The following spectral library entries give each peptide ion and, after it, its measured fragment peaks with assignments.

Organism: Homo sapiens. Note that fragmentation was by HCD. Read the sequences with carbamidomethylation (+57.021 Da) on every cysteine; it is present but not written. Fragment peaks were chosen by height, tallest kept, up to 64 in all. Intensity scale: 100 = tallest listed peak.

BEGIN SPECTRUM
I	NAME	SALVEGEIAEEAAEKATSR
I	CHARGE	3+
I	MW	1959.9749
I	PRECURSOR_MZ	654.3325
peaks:
110.071 12
120.080 35
129.102 17
131.081 27 "a2"
144.166 9
147.113 15
159.076 48 "b2"
159.091 10
175.119 28 "y1"
185.128 10 "int. AL"
185.164 43 "int. LV-CO"
187.071 14 "int. EG"
201.087 8 "int. AE"
201.123 17
213.159 18 "int. LV"
227.139 21
233.164 12
272.160 94 "b3"
286.139 17 "int. VEG"
298.102 15 "int. EGE-H2O"
300.155 17 "int. GEI"
316.113 27 "int. EGE"
363.198 15 "y3"
371.847 8
383.189 8
387.152 12
388.126 9
415.183 16 "int. VEGE"
434.234 21 "y4"
546.270 14 "y10++"
562.330 23 "y5"
581.785 44 "y11++"
611.189 8
618.006 11
638.324 29 "y12++"
667.794 8
691.374 24 "y6"
714.196 11
731.361 63 "y14++"
762.406 42 "y7"
786.879 18 "y15-H2O++"
795.880 45 "y15++"
833.444 53 "y8"
845.423 15 "y16++"
849.931 27
857.901 8
944.488 8 "y9-H2O"
962.487 70 "y9"
974.394 8
1073.524 14 "y10-H2O"
1091.527 74 "y10"
1102.666 8
1139.590 14
1162.564 100 "y11"
1163.584 16
1233.415 9
1275.653 24 "y12"
1293.197 8
1432.571 9
1461.721 16 "y14"
1531.562 8
1602.483 12
1842.910 11
1895.413 8
END SPECTRUM
Conf.: confident

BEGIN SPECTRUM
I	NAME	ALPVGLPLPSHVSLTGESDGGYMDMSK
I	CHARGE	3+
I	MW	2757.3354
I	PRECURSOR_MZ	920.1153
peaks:
110.072 17 "H immonium"
115.087 4
129.103 7 "y1-H2O"
136.076 8 "Y immonium"
147.113 5 "y1"
157.134 23 "a2"
169.134 91
183.149 14
185.129 10 "b2"
197.129 44
211.145 9
234.145 12 "y2"
237.135 4
242.150 5
254.150 100 "int. PVG"
268.166 8 "int. GLP"
271.177 6
282.181 11 "b3"
296.195 7
297.193 5
304.141 5 "int. PSH-H2O"
322.151 11 "int. PSH"
325.187 13
339.239 70
352.161 6
365.185 20 "y3"
367.234 39 "int. LPVG"
393.226 5
410.278 14 "a5"
421.220 14 "int. PSHV"
438.272 26 "b5"
480.211 13 "y4"
508.253 5 "int. PSHVS"
523.362 13 "a6"
532.289 10 "int. PLPSH"
551.358 11 "b6"
577.368 5 "int. PVGLPL"
603.335 6
611.255 12 "y5"
621.335 7 "int. PSHVSL"
631.356 17 "int. PLPSHV"
718.391 6
888.358 31 "y8"
908.428 5
932.521 5
990.421 7 "y19-H2O++"
990.935 7
999.434 25 "y19++"
1003.380 10 "y9"
1004.396 5
1090.414 17 "y10"
1095.995 7 "y21-NH3++"
1104.504 19 "y21++"
1105.004 32 "y21++ M+1"
1118.584 4
1190.064 7
1190.545 9
1219.469 4 "y11"
1276.485 16 "y12"
1377.528 17 "y13"
1490.613 6 "y14"
1577.647 18 "y15"
1578.646 22 "y15 M+1"
1676.731 6 "y16"
END SPECTRUM
Conf.: confident